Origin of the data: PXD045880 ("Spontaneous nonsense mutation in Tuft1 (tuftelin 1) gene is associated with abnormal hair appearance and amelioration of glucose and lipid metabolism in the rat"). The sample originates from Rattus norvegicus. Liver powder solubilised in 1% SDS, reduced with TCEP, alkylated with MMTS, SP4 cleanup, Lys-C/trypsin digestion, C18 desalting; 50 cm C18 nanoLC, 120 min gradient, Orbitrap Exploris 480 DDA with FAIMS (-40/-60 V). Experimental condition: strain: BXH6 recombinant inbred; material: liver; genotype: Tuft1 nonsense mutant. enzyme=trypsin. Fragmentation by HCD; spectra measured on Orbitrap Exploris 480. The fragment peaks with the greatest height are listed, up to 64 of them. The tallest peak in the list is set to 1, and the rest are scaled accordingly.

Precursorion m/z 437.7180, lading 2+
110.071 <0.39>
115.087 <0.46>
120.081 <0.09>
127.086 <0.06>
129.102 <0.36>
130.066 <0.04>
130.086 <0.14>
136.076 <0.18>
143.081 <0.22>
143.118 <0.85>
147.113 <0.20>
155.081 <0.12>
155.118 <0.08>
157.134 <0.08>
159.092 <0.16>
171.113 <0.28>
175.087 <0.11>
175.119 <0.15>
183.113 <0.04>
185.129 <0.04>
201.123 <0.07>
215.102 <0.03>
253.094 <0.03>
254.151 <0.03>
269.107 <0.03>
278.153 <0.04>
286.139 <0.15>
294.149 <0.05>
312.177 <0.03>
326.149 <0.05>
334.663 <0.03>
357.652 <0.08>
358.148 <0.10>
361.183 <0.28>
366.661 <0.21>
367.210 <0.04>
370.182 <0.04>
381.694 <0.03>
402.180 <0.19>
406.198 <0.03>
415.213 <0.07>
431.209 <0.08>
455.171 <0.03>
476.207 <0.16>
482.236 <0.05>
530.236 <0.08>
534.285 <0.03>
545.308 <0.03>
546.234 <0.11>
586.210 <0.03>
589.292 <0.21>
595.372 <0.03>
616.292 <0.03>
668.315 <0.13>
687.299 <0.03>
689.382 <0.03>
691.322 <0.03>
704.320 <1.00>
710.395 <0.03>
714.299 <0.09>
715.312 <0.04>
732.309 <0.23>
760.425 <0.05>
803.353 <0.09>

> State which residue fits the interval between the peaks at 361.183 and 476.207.
The gap amounts to 115.024; the matching residue is aspartate (D) at residue mass 115.027.

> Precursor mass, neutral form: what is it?
Subtract 1.00728 from the m/z and multiply the result by 2: 873.421 Da.

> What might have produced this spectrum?
AVDIDGER - probable

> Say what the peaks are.
143.118: a2 | 171.113: b2 | 175.119: y1 | 286.139: b3 | 361.183: y3 | 476.207: y4 | 589.292: y5 | 687.299: y6-NH3 | 704.320: y6

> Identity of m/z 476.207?
Peak at m/z 476.207, assigned y4: the last 4 residues (DGER), charge 1+.

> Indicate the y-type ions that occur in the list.
y1, y3, y4, y5 and y6.